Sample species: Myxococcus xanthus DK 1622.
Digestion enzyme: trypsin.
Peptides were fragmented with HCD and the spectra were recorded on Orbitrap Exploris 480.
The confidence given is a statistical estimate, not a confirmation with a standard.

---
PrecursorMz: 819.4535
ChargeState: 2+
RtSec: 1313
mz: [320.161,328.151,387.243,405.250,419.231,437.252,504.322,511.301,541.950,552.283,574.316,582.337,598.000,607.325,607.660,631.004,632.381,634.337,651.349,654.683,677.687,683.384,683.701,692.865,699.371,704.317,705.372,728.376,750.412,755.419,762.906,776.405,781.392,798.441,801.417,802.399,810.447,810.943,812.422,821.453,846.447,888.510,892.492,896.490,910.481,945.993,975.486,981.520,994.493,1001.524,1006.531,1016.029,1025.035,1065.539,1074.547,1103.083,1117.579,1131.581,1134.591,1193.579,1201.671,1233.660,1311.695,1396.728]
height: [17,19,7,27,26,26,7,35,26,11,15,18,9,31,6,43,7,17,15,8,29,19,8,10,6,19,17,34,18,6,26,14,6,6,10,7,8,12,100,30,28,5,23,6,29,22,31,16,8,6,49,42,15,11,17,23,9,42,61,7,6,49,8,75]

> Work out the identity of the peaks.
437.252,y3
552.283,y4
651.349,y5
750.412,y6
821.453,y7
892.492,y8
1006.531,y9
1134.591,y10
1233.660,y11
1396.728,y12
762.906,y13 2+
405.250,b3
504.322,b4
632.381,b5
888.510,b8
1201.671,b11
1117.579,y10-NH3
387.243,b3-H2O
810.447,precursor-H2O 2+
810.943,precursor-NH3 2+

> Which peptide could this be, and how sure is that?
IKYVQNAAVVDYVR
Estimated probability: 0.99
Likely also present: RGQGPETTIVHHAAPAPVAASVGVEYTAPAAPR, 4+, precursor 820.43. Ions: y5 511.301, y6 582.337, y7 683.384, y8 846.447, y9 975.486, y11 1131.581